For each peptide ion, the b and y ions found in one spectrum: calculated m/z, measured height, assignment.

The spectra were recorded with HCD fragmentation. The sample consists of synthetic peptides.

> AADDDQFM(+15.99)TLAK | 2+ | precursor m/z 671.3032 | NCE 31
143.081	100 [b2+]
147.113	54 [y1+]
218.150	73 [y2+]
258.108	44 [b3+]
331.234	27 [y3+]
373.135	21 [b4+]
427.726	3 [y7++]
432.282	53 [y4+]
485.239	4 [y8++]
488.162	14 [b5+]
542.753	2 [y9++]
579.317	55 [y5+]
600.266	5 [y10++]
616.221	5 [b6+]
635.785	7 [y11++]
726.385	90 [y6+]
763.289	4 [b7+]
854.444	34 [y7+]
969.471	39 [y8+]
1084.498	32 [y9+]
1199.525	56 [y10+]
1270.562	3 [y11+]

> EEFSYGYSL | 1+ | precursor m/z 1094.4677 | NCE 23
219.134	5 [y2+]
259.092	14 [b2+]
382.197	7 [y3+]
406.161	17 [b3+]
439.219	7 [y4+]
493.193	16 [b4+]
602.282	61 [y5+]
656.256	27 [b5+]
689.314	38 [y6+]
713.278	49 [b6+]
836.383	31 [y7+]
876.341	100 [b7+]
963.373	42 [b8+]

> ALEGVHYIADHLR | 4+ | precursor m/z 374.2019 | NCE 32
175.119	37 [y1+]
185.128	16 [b2+]
213.135	40 [y3++]
270.648	9 [y4++]
288.203	48 [y2+]
306.167	14 [y5++]
342.182	42 [y8+++]
362.709	8 [y6++]
375.205	3 [y9+++]
394.212	4 [y10+++]
425.262	100 [y3+]
444.240	10 [y7++]
512.770	41 [y8++]
540.289	45 [y4+]
562.304	2 [y9++]
590.815	10 [y10++]
611.326	91 [y5+]
655.336	7 [y11++]
724.410	57 [y6+]
770.383	2 [b7+]
887.473	50 [y7+]
1024.532	5 [y8+]

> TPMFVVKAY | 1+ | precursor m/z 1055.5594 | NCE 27
182.081	2 [y1+]
199.108	3 [b2+]
330.148	10 [b3+]
381.213	25 [y3+]
477.217	46 [b4+]
480.282	20 [y4+]
576.285	100 [b5+]
579.350	8 [y5+]
675.353	72 [b6+]
726.419	8 [y6+]
803.448	40 [b7+]
857.459	2 [y7+]
874.486	77 [b8+]
954.512	3 [y8+]

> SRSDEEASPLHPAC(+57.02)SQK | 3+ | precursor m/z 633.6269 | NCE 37
147.113	11 [y1+]
244.140	3 [b2+]
275.171	3 [y2+]
345.666	7 [y6++]
352.646	3 [b6++]
362.203	9 [y3+]
388.164	5 [b7++]
414.195	11 [y7++]
431.680	5 [b8++]
446.199	16 [b4+]
480.207	3 [b9++]
519.263	3 [y9++]
522.234	15 [y4+]
562.779	1 [y10++]
575.242	15 [b5+]
593.271	14 [y5+]
605.278	12 [b11++]
653.805	3 [b12++]
689.323	5 [b13++]
690.324	100 [y6+]
704.285	29 [b6+]
769.339	3 [b14++]
775.322	18 [b7+]
812.855	1 [b15++]
827.383	9 [y7+]
828.370	4 [y15++]
862.354	39 [b8+]
940.467	3 [y8+]
959.406	3 [b9+]
1037.520	5 [y9+]
1072.491	51 [b10+]
1124.552	1 [y10+]
1209.549	13 [b11+]

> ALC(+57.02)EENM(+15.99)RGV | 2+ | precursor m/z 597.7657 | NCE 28
175.108	1 [y2+]
185.128	25 [b2+]
331.209	8 [y3+]
345.159	21 [b3+]
474.202	9 [b4+]
478.244	8 [y4+]
505.705	100 [y8++]
539.226	4 [b9++]
562.247	14 [y9++]
592.287	32 [y5+]
603.244	4 [b5+]
721.330	48 [y6+]
850.372	64 [y7+]
1010.403	85 [y8+]

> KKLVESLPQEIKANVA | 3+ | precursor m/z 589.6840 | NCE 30
129.102	16 [b2++]
189.123	6 [y2+]
257.197	5 [b2+]
343.216	2 [b6++]
370.281	4 [b3+]
399.758	8 [b7++]
448.284	4 [b8++]
469.350	6 [b4+]
485.272	100 [y9++]
502.298	10 [y5+]
512.313	6 [b9++]
541.814	1 [y10++]
576.835	6 [b10++]
598.392	7 [b5+]
615.382	11 [y6+]
633.377	3 [b11++]
685.424	11 [b6+]
697.424	1 [b12++]
732.943	4 [b13++]
744.425	16 [y7+]
789.964	23 [b14++]
798.508	50 [b7+]
839.499	6 [b15++]
872.484	6 [y8+]
969.536	17 [y9+]
1023.620	2 [b9+]
1265.746	1 [b11+]

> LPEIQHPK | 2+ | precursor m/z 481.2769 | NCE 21
211.144	6 [b2+]
244.166	9 [y2+]
340.187	4 [b3+]
376.208	3 [y6++]
381.224	2 [y3+]
424.735	100 [y7++]
453.271	2 [b4+]
509.283	4 [y4+]
622.367	5 [y5+]
718.388	8 [b6+]
751.410	16 [y6+]
848.462	8 [y7+]

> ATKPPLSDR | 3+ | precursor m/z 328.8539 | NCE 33
173.092	4 [b2+]
175.119	97 [y1+]
290.146	9 [y2+]
294.161	31 [y5++]
301.187	5 [b3+]
342.687	41 [y6++]
377.178	97 [y3+]
398.240	31 [b4+]
490.262	29 [y4+]
495.293	2 [b5+]
587.315	100 [y5+]
684.367	65 [y6+]

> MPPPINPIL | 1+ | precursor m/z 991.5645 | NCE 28
229.101	6 [b2+]
326.153	15 [b3+]
342.239	4 [y3+]
423.206	1 [b4+]
456.282	6 [y4+]
536.290	13 [b5+]
650.333	34 [b6+]
666.419	4 [y6+]
747.386	4 [b7+]
763.471	100 [y7+]
860.524	40 [y8+]

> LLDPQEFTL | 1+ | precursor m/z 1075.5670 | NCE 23
567.314	13 [b5+]
696.356	46 [b6+]
734.372	92 [y6+]
843.425	100 [b7+]
849.399	29 [y7+]
944.472	68 [b8+]

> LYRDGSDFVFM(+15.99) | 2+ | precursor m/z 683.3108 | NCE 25
166.053	48 [y1+]
313.122	100 [y2+]
412.190	6 [y3+]
433.256	1 [b3+]
477.719	4 [b8++]
527.254	5 [b9++]
559.258	2 [y4+]
600.788	2 [b10++]
692.336	1 [b6+]
807.363	8 [b7+]
954.432	17 [b8+]
1053.500	71 [b9+]
1089.467	2 [y9+]
1200.568	25 [b10+]

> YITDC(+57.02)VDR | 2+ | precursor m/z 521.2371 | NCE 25
175.119	2 [y1+]
277.155	21 [b2+]
290.146	1 [y2+]
378.202	3 [b3+]
383.163	4 [y6++]
389.214	2 [y3+]
439.705	2 [y7++]
549.245	7 [y4+]
664.272	11 [y5+]
765.320	100 [y6+]
878.404	5 [y7+]